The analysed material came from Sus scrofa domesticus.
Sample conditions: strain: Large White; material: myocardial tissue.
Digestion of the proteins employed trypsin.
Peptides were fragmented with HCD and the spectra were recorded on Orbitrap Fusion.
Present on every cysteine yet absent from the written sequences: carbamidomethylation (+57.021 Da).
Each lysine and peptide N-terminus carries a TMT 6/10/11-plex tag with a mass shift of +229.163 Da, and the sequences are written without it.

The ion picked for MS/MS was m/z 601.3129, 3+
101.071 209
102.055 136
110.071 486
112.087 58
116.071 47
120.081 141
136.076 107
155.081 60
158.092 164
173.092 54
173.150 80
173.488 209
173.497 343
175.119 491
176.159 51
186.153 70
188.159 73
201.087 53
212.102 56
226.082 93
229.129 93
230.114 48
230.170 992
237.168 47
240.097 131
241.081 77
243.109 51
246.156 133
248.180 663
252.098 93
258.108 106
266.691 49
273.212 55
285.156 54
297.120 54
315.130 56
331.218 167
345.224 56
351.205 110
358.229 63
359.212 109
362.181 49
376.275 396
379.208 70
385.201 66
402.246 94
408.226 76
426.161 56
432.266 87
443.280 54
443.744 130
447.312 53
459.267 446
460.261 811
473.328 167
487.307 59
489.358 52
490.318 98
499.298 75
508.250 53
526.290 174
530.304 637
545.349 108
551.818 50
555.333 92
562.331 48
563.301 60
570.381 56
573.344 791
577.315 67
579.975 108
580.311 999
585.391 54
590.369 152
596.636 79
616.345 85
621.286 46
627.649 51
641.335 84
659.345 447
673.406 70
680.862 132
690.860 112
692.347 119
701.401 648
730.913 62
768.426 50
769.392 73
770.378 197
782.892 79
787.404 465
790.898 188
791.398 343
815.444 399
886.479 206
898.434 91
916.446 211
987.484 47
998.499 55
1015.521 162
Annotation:
- 101.07: Q immonium
- 102.06: E immonium
- 112.09: R-NH3 immonium
- 158.09: y1-NH3
- 173.09: internal AE-CO
- 175.12: y1
- 201.09: internal AE
- 229.13: y2-NH3
- 230.11: internal EQ-CO
- 230.17: intact tag
- 240.10: internal EQ-H2O
- 243.11: internal QN
- 246.16: y2
- 258.11: internal EQ
- 285.16: internal AGGV
- 297.12: internal NAE-H2O
- 315.13: internal NAE
- 331.22: b1
- 345.22: y3
- 385.20: y8-H2O++
- 402.25: y4
- 432.27: a2
- 459.27: y5
- 460.26: b2
- 530.30: y6
- 545.35: a3
- 555.33: b3-H2O
- 573.34: b3
- 641.34: y7-H2O
- 659.35: y7
- 673.41: a4
- 701.40: b4
- 769.39: y8-H2O
- 770.38: y8-NH3
- 787.40: y8
- 815.44: b5
- 886.48: b6
- 898.43: y9-H2O
- 916.45: y9
- 987.48: y10
- 998.50: b7-NH3
- 1015.52: b7
Candidate: TELQNAEQEAGGVAR
Conf.: 0.99
Calculated monoisotopic mass: 1800.9169 Da | Neutral mass: 1800.917 Da